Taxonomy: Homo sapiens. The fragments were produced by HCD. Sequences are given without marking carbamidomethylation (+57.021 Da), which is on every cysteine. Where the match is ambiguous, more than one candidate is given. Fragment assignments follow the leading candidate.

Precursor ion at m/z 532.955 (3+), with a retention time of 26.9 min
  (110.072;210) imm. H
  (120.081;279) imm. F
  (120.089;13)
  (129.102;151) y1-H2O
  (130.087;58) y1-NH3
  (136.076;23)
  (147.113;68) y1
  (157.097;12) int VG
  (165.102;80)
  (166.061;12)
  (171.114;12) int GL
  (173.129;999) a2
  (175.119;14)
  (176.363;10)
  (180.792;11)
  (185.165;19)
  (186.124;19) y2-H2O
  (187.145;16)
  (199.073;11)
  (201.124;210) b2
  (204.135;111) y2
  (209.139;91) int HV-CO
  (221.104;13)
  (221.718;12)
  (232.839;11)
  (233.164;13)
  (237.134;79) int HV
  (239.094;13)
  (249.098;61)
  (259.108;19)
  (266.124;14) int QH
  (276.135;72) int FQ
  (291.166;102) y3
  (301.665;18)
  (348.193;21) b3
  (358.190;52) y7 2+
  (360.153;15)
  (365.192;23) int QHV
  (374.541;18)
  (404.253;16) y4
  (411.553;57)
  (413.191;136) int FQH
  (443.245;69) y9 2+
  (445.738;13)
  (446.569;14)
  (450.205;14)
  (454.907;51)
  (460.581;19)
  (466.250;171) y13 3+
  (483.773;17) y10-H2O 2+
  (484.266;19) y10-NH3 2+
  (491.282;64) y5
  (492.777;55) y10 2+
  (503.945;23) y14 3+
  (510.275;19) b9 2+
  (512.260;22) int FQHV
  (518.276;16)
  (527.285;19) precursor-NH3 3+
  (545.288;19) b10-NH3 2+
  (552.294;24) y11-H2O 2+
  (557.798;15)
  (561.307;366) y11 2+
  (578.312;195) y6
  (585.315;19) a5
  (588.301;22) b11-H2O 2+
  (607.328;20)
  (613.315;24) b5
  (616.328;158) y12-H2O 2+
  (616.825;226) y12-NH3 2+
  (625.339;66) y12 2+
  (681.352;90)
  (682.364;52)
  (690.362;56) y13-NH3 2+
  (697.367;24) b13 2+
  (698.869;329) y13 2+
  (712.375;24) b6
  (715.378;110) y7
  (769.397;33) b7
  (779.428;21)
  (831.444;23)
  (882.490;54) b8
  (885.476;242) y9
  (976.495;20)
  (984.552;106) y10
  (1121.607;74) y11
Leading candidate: SLFQHVGLHSSLSGK (prob. 0.99)
Modified residues: none | Formula: C71H113N21O21 | Monoisotopic mass: 1595.8420 Da | Share of listed intensity explained: 87% | From protein: Alpha-1,3-mannosyl-glycoprotein 4-beta-N-acetylglucosaminyltransferase A (MGAT4A, Q9UM21) | Taxon: Homo sapiens | Order not fixed by the main ion series: none